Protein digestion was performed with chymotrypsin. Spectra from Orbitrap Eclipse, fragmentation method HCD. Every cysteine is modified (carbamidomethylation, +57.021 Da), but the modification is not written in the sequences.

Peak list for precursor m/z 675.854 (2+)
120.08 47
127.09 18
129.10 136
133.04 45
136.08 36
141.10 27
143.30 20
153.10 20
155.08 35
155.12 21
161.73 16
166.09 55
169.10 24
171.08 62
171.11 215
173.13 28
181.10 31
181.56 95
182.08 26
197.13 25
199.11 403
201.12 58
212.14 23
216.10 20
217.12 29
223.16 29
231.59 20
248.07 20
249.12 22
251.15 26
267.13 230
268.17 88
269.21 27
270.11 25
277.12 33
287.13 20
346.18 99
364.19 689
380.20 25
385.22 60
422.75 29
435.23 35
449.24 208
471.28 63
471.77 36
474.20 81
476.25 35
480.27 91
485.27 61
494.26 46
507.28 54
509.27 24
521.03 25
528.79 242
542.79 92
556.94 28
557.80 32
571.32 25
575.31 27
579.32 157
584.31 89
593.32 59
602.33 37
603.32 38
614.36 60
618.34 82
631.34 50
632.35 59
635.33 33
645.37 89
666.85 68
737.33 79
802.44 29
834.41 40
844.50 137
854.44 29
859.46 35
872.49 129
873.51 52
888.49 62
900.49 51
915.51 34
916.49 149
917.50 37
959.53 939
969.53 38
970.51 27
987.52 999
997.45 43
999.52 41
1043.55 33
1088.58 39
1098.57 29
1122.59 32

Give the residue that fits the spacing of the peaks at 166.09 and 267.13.
It works out to 101.04, which fits threonine (T) (residue mass 101.05).

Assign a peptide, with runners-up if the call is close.
DLRTKSTGGAPTF (almost certain)

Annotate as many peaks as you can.
120.08  immonium F
166.09  y1
201.12  a2
216.10  internal TGG
249.12  y2-H2O
267.13  y2
287.13  internal TGGA
346.18  y3-H2O
364.19  y3
385.22  b3
435.23  y4
485.27  b10-H2O++
494.26  b10++
542.79  b11++
584.31  b12-H2O++
593.32  b12++
614.36  b5
618.34  y12++
666.85  prec-H2O++
802.44  b7
859.46  b8
888.49  a9
916.49  b9
959.53  a10
987.52  b10
1122.59  y11

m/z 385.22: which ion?
The peak at m/z 385.22 is b3: the first 3 residues (DLR), charge 1+.

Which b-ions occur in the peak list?
b3, b5, b7, b8, b9, b10, b11 and b12.

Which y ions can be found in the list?
y1, y2, y3, y4, y11 and y12.